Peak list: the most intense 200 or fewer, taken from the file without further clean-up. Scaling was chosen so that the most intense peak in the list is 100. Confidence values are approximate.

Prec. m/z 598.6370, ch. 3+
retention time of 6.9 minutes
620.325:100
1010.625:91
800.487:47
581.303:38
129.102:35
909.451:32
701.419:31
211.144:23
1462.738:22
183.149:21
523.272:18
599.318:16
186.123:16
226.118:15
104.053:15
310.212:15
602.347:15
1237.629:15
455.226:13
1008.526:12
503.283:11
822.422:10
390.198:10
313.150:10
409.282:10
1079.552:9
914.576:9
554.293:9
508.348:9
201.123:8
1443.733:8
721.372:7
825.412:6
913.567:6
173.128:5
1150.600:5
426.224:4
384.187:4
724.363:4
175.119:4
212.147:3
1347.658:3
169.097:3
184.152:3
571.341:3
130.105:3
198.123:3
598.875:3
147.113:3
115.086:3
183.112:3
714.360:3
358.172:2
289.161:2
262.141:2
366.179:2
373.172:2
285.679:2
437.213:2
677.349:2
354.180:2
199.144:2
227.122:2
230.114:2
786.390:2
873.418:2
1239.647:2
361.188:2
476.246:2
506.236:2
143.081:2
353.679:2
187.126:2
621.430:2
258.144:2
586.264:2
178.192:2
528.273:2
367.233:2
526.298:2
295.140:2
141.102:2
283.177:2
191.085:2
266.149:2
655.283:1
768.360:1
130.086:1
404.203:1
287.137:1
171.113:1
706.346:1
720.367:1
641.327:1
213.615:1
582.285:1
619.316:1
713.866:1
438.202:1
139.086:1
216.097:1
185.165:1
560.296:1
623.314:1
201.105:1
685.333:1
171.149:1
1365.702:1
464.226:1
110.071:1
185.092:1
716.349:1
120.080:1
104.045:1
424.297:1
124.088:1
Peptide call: LSMPQSAAVSTTPPHNR (0.99)
Modified residues: none
Error: +0.1 ppm
Bond coverage: 15 of 16
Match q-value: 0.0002
Precursor neutral mass: 1792.889 Da
Labelled peaks: 175.12 = y1+; 289.16 = y2+; 426.22 = y3+; 213.62 = y3++; 523.27 = y4+; 262.14 = y4++; 620.33 = y5+; 721.37 = y6+; 361.19 = y6++; 822.42 = y7+; 909.45 = y8+; 455.23 = y8++; 1008.53 = y9+; 1079.55 = y10+; 1150.60 = y11+; 1237.63 = y12+; 619.32 = y12++; 1365.70 = y13+; 1462.74 = y14+; 201.12 = b2+; 786.39 = b8+; 1347.66 = y13-H2O+; 183.11 = b2-H2O+; 768.36 = b8-H2O+; 173.13 = a2+; 230.11 = SAA internal; 258.14 = AVS internal; 287.14 = QSA internal; 295.14 = PQS-H2O internal; 313.15 = PQS internal; 358.17 = QSAA internal; 384.19 = PQSA internal; 554.29 = PQSAAV internal; 104.05 = immonium M; 110.07 = immonium H

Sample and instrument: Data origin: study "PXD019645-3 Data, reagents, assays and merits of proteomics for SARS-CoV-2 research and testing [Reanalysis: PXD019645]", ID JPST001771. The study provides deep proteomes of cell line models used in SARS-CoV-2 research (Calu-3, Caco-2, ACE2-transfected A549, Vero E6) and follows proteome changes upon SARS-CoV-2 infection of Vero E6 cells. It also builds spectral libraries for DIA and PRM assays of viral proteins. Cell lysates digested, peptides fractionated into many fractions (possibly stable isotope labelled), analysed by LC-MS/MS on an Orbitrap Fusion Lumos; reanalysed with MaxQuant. Experimental condition: material: cells. Proteolysis: trypsin. The peptides were measured on Orbitrap Fusion Lumos.